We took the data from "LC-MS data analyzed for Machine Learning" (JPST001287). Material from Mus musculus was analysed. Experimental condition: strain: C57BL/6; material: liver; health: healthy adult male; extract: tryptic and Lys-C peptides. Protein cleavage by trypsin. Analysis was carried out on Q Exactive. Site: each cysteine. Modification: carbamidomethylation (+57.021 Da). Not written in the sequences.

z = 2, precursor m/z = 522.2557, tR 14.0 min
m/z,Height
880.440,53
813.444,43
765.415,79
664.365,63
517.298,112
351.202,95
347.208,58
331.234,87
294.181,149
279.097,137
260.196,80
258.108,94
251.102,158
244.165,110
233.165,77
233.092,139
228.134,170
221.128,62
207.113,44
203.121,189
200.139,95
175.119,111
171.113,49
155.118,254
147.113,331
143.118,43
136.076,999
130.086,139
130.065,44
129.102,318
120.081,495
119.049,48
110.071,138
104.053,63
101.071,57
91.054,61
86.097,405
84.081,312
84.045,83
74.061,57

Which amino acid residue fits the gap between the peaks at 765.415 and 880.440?
A difference of 115.025 is observed; it matches asparagine (N) with deamidation, residue mass 115.027.

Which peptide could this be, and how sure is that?
YN(+0.98)TFGEALK (confidence 99%)

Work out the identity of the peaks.
74.061 = imm. T; 84.045 = imm. E-18; 84.081 = imm. K-17; 86.097 = imm. L/I; 120.081 = imm. F; 129.102 = y1-18; 130.086 = y1-17; 136.076 = imm. Y; 147.113 = y1; 251.102 = a2; 258.108 = internal GEA; 260.196 = y2; 279.097 = b2; 331.234 = y3; 517.298 = y5; 664.365 = y6; 765.415 = y7; 880.440 = y8